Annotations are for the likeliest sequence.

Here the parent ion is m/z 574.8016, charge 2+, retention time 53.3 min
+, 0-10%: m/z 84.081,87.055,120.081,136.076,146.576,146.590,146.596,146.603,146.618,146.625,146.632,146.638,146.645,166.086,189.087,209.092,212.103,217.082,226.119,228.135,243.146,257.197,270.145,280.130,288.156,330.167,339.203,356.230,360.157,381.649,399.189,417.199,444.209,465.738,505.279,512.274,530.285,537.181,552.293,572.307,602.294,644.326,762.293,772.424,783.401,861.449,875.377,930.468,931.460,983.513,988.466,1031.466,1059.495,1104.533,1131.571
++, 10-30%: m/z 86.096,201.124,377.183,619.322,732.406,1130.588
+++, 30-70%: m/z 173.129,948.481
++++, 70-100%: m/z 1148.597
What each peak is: [(166.086, "y1 +F"), (280.130, "y2 +N"), (377.183, "y3 +P"), (505.279, "y4 +K"), (619.322, "y5 +N"), (732.406, "y6 +I"), (861.449, "y7 +E"), (948.481, "y8 +S"), (201.124, "b2 +SL"), (288.156, "b3 +S"), (417.199, "b4 +E"), (530.285, "b5 +I"), (644.326, "b6 +N"), (772.424, "b7 +K"), (983.513, "b9 +PN"), (360.157, "y3-NH3"), (602.294, "y5-NH3"), (930.468, "y8-H2O"), (931.460, "y8-NH3"), (465.738, "y8-H2O++"), (270.145, "b3-H2O"), (399.189, "b4-H2O"), (512.274, "b5-H2O"), (173.129, "a2"), (1148.597, "precursor"), (189.087, "int SE-CO"), (212.103, "int PN"), (217.082, "int SE"), (228.135, "int IN"), (243.146, "int NK"), (330.167, "int LSE"), (356.230, "int INK"), (444.209, "int SEIN"), (84.081, "immonium K-NH3"), (86.096, "immonium L/I"), (87.055, "immonium N"), (120.081, "immonium F")]
Plausible peptides: {"SLSEINKPNF": 0.99}
Modified residues: none; Chemical formula: C51H81N13O17; Explained intensity: 77%; Bonds covered: 8 of 9; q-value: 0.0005; Source protein: Deoxynucleotidyltransferase terminal-interacting protein 2 (DNTTIP2, Q5QJE6); Precursor neutral mass: 1147.589 Da

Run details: Biological source: Homo sapiens. Conditions of this sample: run type: fraction series; strain: SK-N-MC expressing HLA-A*02:01; material: cells; health: Ewing sarcoma; treatment: untreated; extract: HLA class I peptides (bb7.2 immunoprecipitation); fraction: 8. Enzyme: none (no digestion step). Measurements were performed with Orbitrap Fusion as the instrument.